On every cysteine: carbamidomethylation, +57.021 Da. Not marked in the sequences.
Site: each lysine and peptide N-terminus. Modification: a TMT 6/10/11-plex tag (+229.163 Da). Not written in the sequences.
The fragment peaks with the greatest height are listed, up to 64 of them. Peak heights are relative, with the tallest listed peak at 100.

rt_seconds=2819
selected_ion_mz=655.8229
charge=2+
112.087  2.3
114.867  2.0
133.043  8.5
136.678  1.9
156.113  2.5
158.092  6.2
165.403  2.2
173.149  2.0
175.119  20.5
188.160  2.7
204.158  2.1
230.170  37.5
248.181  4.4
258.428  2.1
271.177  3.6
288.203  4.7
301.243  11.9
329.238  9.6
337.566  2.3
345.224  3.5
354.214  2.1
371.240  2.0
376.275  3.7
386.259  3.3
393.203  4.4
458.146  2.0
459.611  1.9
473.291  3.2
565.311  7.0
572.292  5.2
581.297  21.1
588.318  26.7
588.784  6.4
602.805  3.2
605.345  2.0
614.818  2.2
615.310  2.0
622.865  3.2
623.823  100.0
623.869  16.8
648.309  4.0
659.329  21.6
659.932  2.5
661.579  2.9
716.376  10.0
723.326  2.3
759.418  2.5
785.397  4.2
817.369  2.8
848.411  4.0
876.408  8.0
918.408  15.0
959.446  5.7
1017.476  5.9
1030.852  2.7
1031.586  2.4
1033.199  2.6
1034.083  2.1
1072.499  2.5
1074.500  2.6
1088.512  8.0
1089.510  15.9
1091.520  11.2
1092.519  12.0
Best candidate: VGSDQCM[Oxidation]LR, firm, 99%
Monoisotopic mass: 1309.6321 Da | Explained intensity: 61% | Protein match: Coxsackievirus and adenovirus receptor homolog (Cxadr, P97792) | Residues: 218-226 | Observed mass: 1309.631 Da | Order not shown by the fragments: none
Fragment annotation: 623.823 -> precursor-CH4SO++, 230.170 -> cleaved tag, 588.318 -> b4, 659.329 -> y5-CH4SO, 175.119 -> y1, 918.408 -> y8-CH4SO, 301.243 -> a1, 716.376 -> b5, 329.238 -> b1, 133.043 -> imm. C(cam), 876.408 -> b6, 158.092 -> y1-NH3, 959.446 -> b7-CH4SO, 288.203 -> y2, 848.411 -> a6, 271.177 -> y2-NH3, 386.259 -> b2, 473.291 -> b3, 723.326 -> y5, 112.087 -> imm. R-NH3, 371.240 -> y3-CH4SO

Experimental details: This sample is of Mus musculus origin. Recorded for this sample: material: primary lung fibroblasts; tmt channels: control, hypoosmotic, hyperosmotic, low temperature, high temperature (duplicates) mixed in one run. Proteolysis: trypsin. MS2 spectra: HCD, acquired on Q Exactive.